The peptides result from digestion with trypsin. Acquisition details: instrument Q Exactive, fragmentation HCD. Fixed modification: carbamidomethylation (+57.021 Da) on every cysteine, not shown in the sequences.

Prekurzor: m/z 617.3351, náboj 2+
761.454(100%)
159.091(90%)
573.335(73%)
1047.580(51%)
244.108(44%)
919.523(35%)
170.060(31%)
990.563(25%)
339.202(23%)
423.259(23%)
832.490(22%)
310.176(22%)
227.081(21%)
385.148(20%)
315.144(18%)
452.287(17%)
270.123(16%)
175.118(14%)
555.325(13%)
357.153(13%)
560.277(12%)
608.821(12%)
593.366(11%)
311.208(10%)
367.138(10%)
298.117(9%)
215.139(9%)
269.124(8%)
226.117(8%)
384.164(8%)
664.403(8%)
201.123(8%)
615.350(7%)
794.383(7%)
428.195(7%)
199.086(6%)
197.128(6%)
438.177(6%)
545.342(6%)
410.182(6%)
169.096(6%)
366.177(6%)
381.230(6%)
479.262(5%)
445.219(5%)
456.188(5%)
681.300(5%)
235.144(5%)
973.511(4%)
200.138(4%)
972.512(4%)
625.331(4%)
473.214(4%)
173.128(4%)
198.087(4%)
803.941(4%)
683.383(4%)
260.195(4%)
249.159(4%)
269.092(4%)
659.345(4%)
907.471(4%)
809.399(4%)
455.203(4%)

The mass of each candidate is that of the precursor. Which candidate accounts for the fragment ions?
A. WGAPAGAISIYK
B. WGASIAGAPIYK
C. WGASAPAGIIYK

WGASAPAGIIYK, listed as C.

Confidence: 0.99
Peak annotations: 159.091 is imm W | 169.096 is int AP | 226.117 is int PAG | 244.108 is b2 | 310.176 is y2 | 315.144 is b3 | 339.202 is int PAGI | 381.230 is y7^2+ | 384.164 is b4-H2O | 423.259 is y3 | 445.219 is a5 | 452.287 is int PAGII | 455.203 is b5-H2O | 473.214 is b5 | 593.366 is y5 | 608.821 is p-NH3^2+ | 615.350 is int PAGIIY | 664.403 is y6 | 761.454 is y7 | 832.490 is y8 | 919.523 is y9 | 990.563 is y10 | 1047.580 is y11